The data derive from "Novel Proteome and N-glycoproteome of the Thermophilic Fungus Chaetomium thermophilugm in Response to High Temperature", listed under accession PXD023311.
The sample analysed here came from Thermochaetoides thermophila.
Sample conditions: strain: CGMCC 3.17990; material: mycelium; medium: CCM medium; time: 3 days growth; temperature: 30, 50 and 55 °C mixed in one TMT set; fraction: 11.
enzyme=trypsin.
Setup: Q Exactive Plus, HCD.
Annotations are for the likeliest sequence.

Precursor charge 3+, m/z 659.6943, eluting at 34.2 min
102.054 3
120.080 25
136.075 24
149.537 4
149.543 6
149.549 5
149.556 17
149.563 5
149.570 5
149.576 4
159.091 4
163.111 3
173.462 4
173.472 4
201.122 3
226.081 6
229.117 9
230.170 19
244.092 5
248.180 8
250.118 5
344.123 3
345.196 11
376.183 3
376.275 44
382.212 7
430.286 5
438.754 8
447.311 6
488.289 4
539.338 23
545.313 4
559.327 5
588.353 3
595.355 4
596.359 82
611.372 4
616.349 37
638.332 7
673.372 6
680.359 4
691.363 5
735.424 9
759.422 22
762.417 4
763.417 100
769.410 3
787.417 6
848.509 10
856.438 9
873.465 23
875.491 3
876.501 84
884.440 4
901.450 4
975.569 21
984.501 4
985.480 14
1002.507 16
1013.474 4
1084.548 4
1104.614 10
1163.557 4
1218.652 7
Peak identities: [(376.275, "y1"), (539.338, "y2"), (596.359, "y3"), (759.422, "y4"), (873.465, "y5"), (1002.507, "y6"), (345.196, "b1"), (545.313, "b3"), (616.349, "b4"), (763.417, "b5"), (876.501, "b6"), (975.569, "b7"), (1104.614, "b8"), (1218.652, "b9"), (856.438, "y5-NH3"), (984.501, "y6-H2O"), (985.480, "y6-NH3"), (1084.548, "y7-NH3"), (430.286, "a2"), (588.353, "a4"), (735.424, "a5"), (848.509, "a6"), (201.122, "int. LS"), (226.081, "int. EN-H2O"), (229.117, "int. VE"), (244.092, "int. EN"), (102.054, "imm E"), (120.080, "imm F"), (136.075, "imm Y"), (230.170, "cleaved tag")]
Call: (+229.16)-N(+0.98)LSAFLVENYGYK(+229.16) (near certain, 99%)
Modified residues: a TMT 6/10/11-plex tag on the N-terminus, deamidation on N1 and a TMT 6/10/11-plex tag on K13 | Cleavages seen: 11 of 12 | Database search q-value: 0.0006 | Protein match: Peptidase C14 caspase domain-containing protein (CTHT_0074520, G0SI51) | Location: 142-154 | Observed mass: 1976.061 Da